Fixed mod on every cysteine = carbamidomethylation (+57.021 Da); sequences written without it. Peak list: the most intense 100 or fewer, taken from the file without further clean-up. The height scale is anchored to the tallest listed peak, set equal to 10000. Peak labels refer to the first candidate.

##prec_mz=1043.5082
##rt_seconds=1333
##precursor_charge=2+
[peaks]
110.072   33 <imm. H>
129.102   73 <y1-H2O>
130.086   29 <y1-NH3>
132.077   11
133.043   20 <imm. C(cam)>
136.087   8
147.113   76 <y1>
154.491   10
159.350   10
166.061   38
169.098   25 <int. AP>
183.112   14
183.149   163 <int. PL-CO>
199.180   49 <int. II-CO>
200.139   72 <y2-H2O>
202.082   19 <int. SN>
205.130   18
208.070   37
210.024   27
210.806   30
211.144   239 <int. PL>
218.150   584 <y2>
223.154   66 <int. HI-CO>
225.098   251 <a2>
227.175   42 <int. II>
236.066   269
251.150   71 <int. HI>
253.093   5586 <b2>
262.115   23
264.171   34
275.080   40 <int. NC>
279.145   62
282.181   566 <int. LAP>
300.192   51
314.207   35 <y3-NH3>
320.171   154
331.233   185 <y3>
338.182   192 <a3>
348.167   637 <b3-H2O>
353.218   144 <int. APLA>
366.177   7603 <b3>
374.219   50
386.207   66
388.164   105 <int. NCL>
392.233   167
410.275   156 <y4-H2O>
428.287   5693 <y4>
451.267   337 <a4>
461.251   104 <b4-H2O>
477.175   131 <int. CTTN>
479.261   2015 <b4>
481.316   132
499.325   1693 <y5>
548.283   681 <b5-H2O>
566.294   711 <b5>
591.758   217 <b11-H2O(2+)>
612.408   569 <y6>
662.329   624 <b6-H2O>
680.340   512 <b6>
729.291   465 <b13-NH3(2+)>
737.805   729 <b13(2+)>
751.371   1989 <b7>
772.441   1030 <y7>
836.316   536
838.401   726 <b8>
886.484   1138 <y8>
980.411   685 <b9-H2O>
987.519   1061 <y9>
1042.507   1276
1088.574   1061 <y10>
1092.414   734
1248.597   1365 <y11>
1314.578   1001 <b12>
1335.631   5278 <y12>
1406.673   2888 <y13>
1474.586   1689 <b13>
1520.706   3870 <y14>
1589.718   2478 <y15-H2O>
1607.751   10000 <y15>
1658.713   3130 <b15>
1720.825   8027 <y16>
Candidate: DHIISNASCTTNCLAPLAK
Match probability: 0.99
Modified residues: only the fixed ones
Molecular formula: C86H144N26O30S2
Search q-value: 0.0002

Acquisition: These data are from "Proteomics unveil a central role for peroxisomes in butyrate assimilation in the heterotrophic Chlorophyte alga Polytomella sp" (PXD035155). The sample was sourced from Polytomella sp. SAG 198.80. The digest was prepared with trypsin. The instrument in this experiment was Q Exactive HF.